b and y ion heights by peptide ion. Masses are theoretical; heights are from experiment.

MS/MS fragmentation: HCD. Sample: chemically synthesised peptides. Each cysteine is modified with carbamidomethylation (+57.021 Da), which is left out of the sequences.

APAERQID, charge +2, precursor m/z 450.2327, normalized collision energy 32
> 134.045 4 y1
> 169.097 17 b2
> 240.134 1 b3
> 247.129 2 y2
> 327.172 3 b6++
> 414.714 66 y7++
> 525.278 2 b5
> 531.289 8 y4
> 653.337 8 b6
> 660.331 26 y5
> 731.368 100 y6
> 828.421 23 y7

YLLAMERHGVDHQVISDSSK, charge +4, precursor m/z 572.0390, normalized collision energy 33
> 147.113 24 y1
> 234.145 14 y2
> 277.155 44 b2
> 321.177 36 y3
> 390.239 3 b3
> 436.204 7 y4
> 500.757 22 y9++
> 523.236 34 y5
> 558.270 5 y10++
> 565.280 7 y15+++
> 608.960 8 y16+++
> 617.317 3 b16+++
> 632.639 41 y17+++
> 636.320 44 y6
> 643.322 7 b11++
> 670.334 100 y18+++
> 704.844 5 y13++
> 708.029 17 y19+++
> 711.851 5 b12++
> 735.388 41 y7
> 775.880 5 b13++
> 782.895 3 y14++
> 847.416 7 y15++
> 863.447 19 y8
> 912.937 10 y16++
> 948.455 14 y17++
> 1000.506 8 y9
> 1115.533 5 y10

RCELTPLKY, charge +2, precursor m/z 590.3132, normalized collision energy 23
> 182.081 3 y1
> 310.176 21 y2
> 311.184 2 y5++
> 379.187 2 b6++
> 446.182 1 b3
> 499.776 7 b8++
> 520.313 14 y4
> 559.266 4 b4
> 621.361 2 y5
> 660.313 43 b5
> 870.450 100 b7
> 998.545 4 b8

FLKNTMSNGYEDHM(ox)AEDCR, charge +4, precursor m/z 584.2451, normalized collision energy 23
> 261.160 10 b2
> 302.676 6 b5++
> 335.150 15 y2
> 368.197 9 b6++
> 399.149 2 y6++
> 411.713 7 b7++
> 447.833 3 y10+++
> 450.177 2 y3
> 466.840 2 y11+++
> 467.679 2 y7++
> 468.734 4 b8++
> 497.245 6 b9++
> 503.298 1 b4
> 504.854 9 y12+++
> 525.192 6 y8++
> 533.865 11 y13+++
> 589.714 27 y9++
> 604.345 25 b5
> 650.256 5 y5
> 671.245 24 y10++
> 691.940 46 y17+++
> 699.756 71 y11++
> 729.635 15 y18+++
> 735.386 17 b6
> 756.778 42 y12++
> 800.294 100 y13++
> 822.418 9 b7